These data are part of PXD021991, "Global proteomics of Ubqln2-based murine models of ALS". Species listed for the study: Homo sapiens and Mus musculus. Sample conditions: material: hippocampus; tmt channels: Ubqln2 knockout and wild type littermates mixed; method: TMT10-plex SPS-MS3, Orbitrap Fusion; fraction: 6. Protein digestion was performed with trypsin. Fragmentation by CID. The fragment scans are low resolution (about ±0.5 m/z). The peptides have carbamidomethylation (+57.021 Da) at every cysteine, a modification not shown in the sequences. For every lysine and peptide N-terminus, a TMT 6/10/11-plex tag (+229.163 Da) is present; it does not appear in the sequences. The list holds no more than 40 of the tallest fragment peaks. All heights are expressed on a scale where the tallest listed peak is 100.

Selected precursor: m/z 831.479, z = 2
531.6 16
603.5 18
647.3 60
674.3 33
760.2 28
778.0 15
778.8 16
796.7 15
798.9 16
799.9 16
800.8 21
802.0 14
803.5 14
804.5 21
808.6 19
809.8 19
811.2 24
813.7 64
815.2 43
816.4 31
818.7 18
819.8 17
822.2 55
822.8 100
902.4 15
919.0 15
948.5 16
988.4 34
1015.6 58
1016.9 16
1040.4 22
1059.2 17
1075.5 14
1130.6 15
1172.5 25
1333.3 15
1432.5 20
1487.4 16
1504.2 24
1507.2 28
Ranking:
1) TNSDIVEALNK: confident
Formula: C66[13C]8H126N16[15N]2O24
Calculated monoisotopic mass: 1660.9401 Da
Measured neutral mass: 1660.943 Da
Stretches of unproven order: T1-S3, N10-K11
Peak labels:
603.5	y3
674.3	y4
803.5	y5
902.4	y6
1015.6	y7
1130.6	y8
647.3	b4
760.2	b5
988.4	b7
1059.2	b8
1172.5	b9
822.8	precursor-H2O++